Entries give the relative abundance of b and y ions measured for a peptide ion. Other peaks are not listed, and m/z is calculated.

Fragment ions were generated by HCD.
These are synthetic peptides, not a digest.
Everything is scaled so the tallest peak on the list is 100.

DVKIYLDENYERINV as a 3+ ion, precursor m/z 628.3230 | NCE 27
118.086 -> I=21 "y1"
215.103 -> I=34 "b2"
232.129 -> I=27 "y2"
424.232 -> I=20 "b7^2"
456.282 -> I=25 "b4"
501.314 -> I=27 "y4"
619.345 -> I=56 "b5"
630.357 -> I=100 "y5"
732.429 -> I=35 "b6"
769.878 -> I=33 "b12^2"
793.420 -> I=78 "y6"
826.420 -> I=34 "b13^2"
834.933 -> I=15 "y13^2"
847.456 -> I=50 "b7"
883.441 -> I=21 "b14^2"
907.463 -> I=33 "y7"
976.499 -> I=24 "b8"
1090.542 -> I=25 "b9"

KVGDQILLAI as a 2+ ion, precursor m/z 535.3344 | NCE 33
132.102 -> I=72 "y1"
203.139 -> I=96 "y2"
228.171 -> I=1 "b2"
264.642 -> I=2 "b5^2"
285.192 -> I=2 "b3"
316.223 -> I=8 "y3"
321.184 -> I=11 "b6^2"
377.727 -> I=17 "b7^2"
400.219 -> I=5 "b4"
429.307 -> I=1 "y4"
434.269 -> I=4 "b8^2"
528.278 -> I=20 "b5"
641.362 -> I=81 "b6"
754.446 -> I=100 "b7"
867.530 -> I=72 "b8"
938.567 -> I=32 "b9"

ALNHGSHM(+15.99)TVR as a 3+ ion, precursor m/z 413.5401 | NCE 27
175.119 -> I=32 "y1"
185.128 -> I=48 "b2"
261.639 -> I=5 "y4^2"
274.187 -> I=19 "y2"
299.171 -> I=7 "b3"
330.168 -> I=14 "y5^2"
359.175 -> I=24 "b7^2"
373.684 -> I=6 "y6^2"
375.235 -> I=48 "y3"
402.195 -> I=52 "y7^2"
432.693 -> I=5 "b8^2"
470.725 -> I=80 "y8^2"
522.270 -> I=40 "y4"
527.746 -> I=100 "y9^2"
580.284 -> I=14 "b6"
584.288 -> I=16 "y10^2"
659.329 -> I=7 "y5"
717.343 -> I=7 "b7"
746.361 -> I=12 "y6"
803.383 -> I=49 "y7"

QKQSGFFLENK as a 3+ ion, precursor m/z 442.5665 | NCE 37
147.113 -> I=23 "y1"
257.161 -> I=7 "b2"
261.156 -> I=100 "y2"
265.140 -> I=3 "b5^2"
325.679 -> I=1 "y5^2"
385.219 -> I=4 "b3"
390.198 -> I=36 "y3"
471.240 -> I=2 "y8^2"
503.282 -> I=52 "y4"
529.273 -> I=5 "b5"
650.351 -> I=25 "y5"
676.341 -> I=3 "b6"

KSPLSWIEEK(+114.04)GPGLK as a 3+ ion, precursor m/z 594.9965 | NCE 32
147.113 -> I=15 "y1"
157.097 -> I=3 "b3^2"
216.134 -> I=12 "b2"
260.197 -> I=4 "y2"
317.218 -> I=4 "y3"
350.195 -> I=4 "b6^2"
357.219 -> I=4 "y6^2"
414.271 -> I=26 "y4"
421.740 -> I=3 "y7^2"
426.271 -> I=7 "b4"
471.293 -> I=71 "y5"
486.261 -> I=5 "y8^2"
513.303 -> I=16 "b5"
542.803 -> I=7 "y9^2"
656.848 -> I=3 "b10^2"
679.359 -> I=7 "y11^2"
699.382 -> I=60 "b6"
713.430 -> I=37 "y6"
735.901 -> I=4 "y12^2"
762.396 -> I=2 "b13^2"
784.428 -> I=33 "y13^2"
812.466 -> I=17 "b7"
818.938 -> I=5 "b14^2"
827.944 -> I=10 "y14^2"
842.473 -> I=45 "y7"
941.509 -> I=10 "b8"
971.516 -> I=100 "y8"
1070.552 -> I=7 "b9"
1084.600 -> I=28 "y9"
1270.679 -> I=8 "y10"
1357.711 -> I=14 "y11"
1470.795 -> I=2 "y12"

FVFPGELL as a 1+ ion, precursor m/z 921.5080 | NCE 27
245.186 -> I=2 "y2"
247.144 -> I=9 "b2"
394.213 -> I=3 "b3"
528.303 -> I=100 "y5"
548.287 -> I=1 "b5"
675.371 -> I=35 "y6"
677.329 -> I=7 "b6"
790.413 -> I=6 "b7"

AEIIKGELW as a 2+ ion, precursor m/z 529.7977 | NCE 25
201.087 -> I=77 "b2"
205.097 -> I=69 "y1"
314.171 -> I=27 "b3"
318.181 -> I=13 "y2"
427.255 -> I=11 "b4"
429.758 -> I=18 "y7^2"
494.279 -> I=1 "y8^2"
504.245 -> I=3 "y4"
612.372 -> I=1 "b6"
632.340 -> I=30 "y5"
741.414 -> I=22 "b7"
745.424 -> I=66 "y6"
854.498 -> I=66 "b8"
858.508 -> I=100 "y7"
987.551 -> I=3 "y8"

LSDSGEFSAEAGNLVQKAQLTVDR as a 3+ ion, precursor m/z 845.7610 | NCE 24
175.119 -> I=12 "y1"
201.123 -> I=33 "b2"
290.146 -> I=3 "y2"
316.150 -> I=17 "b3"
389.214 -> I=3 "y3"
403.182 -> I=17 "b4"
460.204 -> I=7 "b5"
465.772 -> I=7 "y8^2"
490.262 -> I=12 "y4"
529.801 -> I=5 "y9^2"
579.336 -> I=7 "y10^2"
589.246 -> I=26 "b6"
603.346 -> I=10 "y5"
635.878 -> I=3 "y11^2"
692.899 -> I=5 "y12^2"
721.410 -> I=24 "y13^2"
731.405 -> I=10 "y6"
736.315 -> I=16 "b7"
756.928 -> I=34 "y14^2"
802.442 -> I=17 "y7"
821.450 -> I=38 "y15^2"
823.347 -> I=5 "b8"
856.968 -> I=52 "y16^2"
894.384 -> I=3 "b9"
900.484 -> I=100 "y17^2"
902.939 -> I=2 "b18^2"
930.537 -> I=5 "y8"
966.969 -> I=2 "b19^2"
974.018 -> I=97 "y18^2"
1023.427 -> I=3 "b10"
1038.540 -> I=24 "y19^2"
1058.595 -> I=10 "y9"
1067.050 -> I=43 "y20^2"
1094.464 -> I=2 "b11"
1110.566 -> I=31 "y21^2"
1157.664 -> I=3 "y10"
1168.080 -> I=45 "y22^2"
1211.596 -> I=26 "y23^2"

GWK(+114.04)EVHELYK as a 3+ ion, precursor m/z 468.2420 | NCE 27
147.113 -> I=16 "y1"
244.108 -> I=34 "b2"
310.176 -> I=11 "y2"
345.184 -> I=12 "y5^2"
394.719 -> I=14 "y6^2"
423.260 -> I=6 "y3"
426.212 -> I=4 "b6^2"
459.240 -> I=13 "y7^2"
486.246 -> I=8 "b3"
490.733 -> I=5 "b7^2"
547.275 -> I=4 "b8^2"
552.303 -> I=55 "y4"
580.309 -> I=100 "y8^2"
615.289 -> I=4 "b4"
673.349 -> I=10 "y9^2"
689.362 -> I=14 "y5"
714.357 -> I=1 "b5"
788.430 -> I=8 "y6"
851.416 -> I=2 "b6"
917.473 -> I=8 "y7"
1093.542 -> I=1 "b8"

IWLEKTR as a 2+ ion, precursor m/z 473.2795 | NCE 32
175.119 -> I=6 "y1"
276.167 -> I=2 "y2"
300.171 -> I=23 "b2"
323.698 -> I=4 "y5^2"
404.262 -> I=12 "y3"
416.737 -> I=29 "y6^2"
533.304 -> I=32 "y4"
646.388 -> I=100 "y5"
832.468 -> I=29 "y6"

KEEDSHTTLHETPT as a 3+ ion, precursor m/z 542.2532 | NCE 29
217.118 -> I=100 "y2"
258.145 -> I=2 "b2"
318.166 -> I=8 "y3"
363.656 -> I=3 "b6^2"
414.180 -> I=3 "b7^2"
464.704 -> I=3 "b8^2"
502.214 -> I=9 "b4"
521.246 -> I=2 "b9^2"
562.273 -> I=3 "y10^2"
589.775 -> I=18 "b10^2"
654.297 -> I=30 "b11^2"
704.821 -> I=43 "b12^2"
726.305 -> I=5 "b6"
748.829 -> I=4 "y13^2"
899.447 -> I=3 "y8"
1041.485 -> I=5 "b9"

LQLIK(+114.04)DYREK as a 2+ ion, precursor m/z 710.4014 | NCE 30
147.113 -> I=5 "y1"
242.150 -> I=100 "b2"
276.155 -> I=4 "y2"
355.234 -> I=53 "b3"
432.257 -> I=9 "y3"
468.318 -> I=6 "b4"
476.746 -> I=7 "y6^2"
533.288 -> I=16 "y7^2"
589.830 -> I=41 "y8^2"
595.320 -> I=41 "y4"
653.859 -> I=23 "y9^2"
825.483 -> I=3 "b6"
952.485 -> I=74 "y6"
1065.569 -> I=62 "y7"
1144.647 -> I=3 "b8"
1178.653 -> I=87 "y8"

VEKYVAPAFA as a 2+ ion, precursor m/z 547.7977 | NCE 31
229.118 -> I=18 "b2"
237.123 -> I=100 "y2"
308.160 -> I=3 "y3"
345.695 -> I=3 "b6^2"
357.213 -> I=7 "b3"
394.221 -> I=19 "b7^2"
405.213 -> I=44 "y4"
429.740 -> I=10 "b8^2"
476.250 -> I=22 "y5"
520.277 -> I=15 "b4"
619.345 -> I=21 "b5"
690.382 -> I=37 "b6"
858.472 -> I=97 "b8"
866.477 -> I=14 "y8"
995.520 -> I=6 "y9"
1005.540 -> I=3 "b9"

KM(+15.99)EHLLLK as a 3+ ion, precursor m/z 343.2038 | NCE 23
147.113 -> I=100 "y1"
243.686 -> I=30 "y4^2"
260.197 -> I=80 "y2"
271.623 -> I=35 "b4^2"
312.216 -> I=16 "y5^2"
328.165 -> I=48 "b5^2"
373.281 -> I=90 "y3"
384.707 -> I=54 "b6^2"
441.249 -> I=15 "b7^2"
450.255 -> I=89 "y7^2"
486.365 -> I=69 "y4"
542.239 -> I=78 "b4"
623.424 -> I=14 "y5"
655.323 -> I=37 "b5"
768.407 -> I=26 "b6"